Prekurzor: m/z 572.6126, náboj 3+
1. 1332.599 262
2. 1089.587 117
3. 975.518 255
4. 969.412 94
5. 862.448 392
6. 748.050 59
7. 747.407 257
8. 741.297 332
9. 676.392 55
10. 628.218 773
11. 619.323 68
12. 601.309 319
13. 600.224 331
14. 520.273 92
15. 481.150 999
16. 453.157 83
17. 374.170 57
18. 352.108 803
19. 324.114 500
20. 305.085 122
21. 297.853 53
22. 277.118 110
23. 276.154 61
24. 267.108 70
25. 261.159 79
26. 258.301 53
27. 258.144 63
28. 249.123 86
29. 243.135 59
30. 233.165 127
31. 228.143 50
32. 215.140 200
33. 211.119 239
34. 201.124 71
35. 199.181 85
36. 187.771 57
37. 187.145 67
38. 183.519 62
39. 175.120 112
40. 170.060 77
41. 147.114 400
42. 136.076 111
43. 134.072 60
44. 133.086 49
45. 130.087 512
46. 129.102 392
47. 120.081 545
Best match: C(pyrocam)AHEFIIDARPFEK
Confidence: favoured
Precursor neutral mass: 1714.816 Da
Peak assignments: 481.15: b4, 352.11: b3, 628.22: b5, 120.08: immonium F, 130.09: y1-NH3, 324.11: a3, 147.11: y1, 129.10: y1-H2O, 862.45: y7, 741.30: b6, 600.22: a5, 747.41: y6, 975.52: y8, 233.17: FI-CO internal, 277.12: EF internal, 969.41: b8, 520.27: y4, 249.12: EF-CO internal, 453.16: a4, 261.16: FI internal, 267.11: HE internal, 258.14: y2-H2O, 276.15: y2, 374.17: PFE internal, 228.14: AR internal

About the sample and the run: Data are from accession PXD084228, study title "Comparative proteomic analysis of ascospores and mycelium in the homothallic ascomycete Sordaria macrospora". Sample origin: Sordaria macrospora. Sample conditions: genotype: wild type; medium: SWG medium. Peptides were produced with trypsin as the protease. Measured on Q Exactive HF (HCD).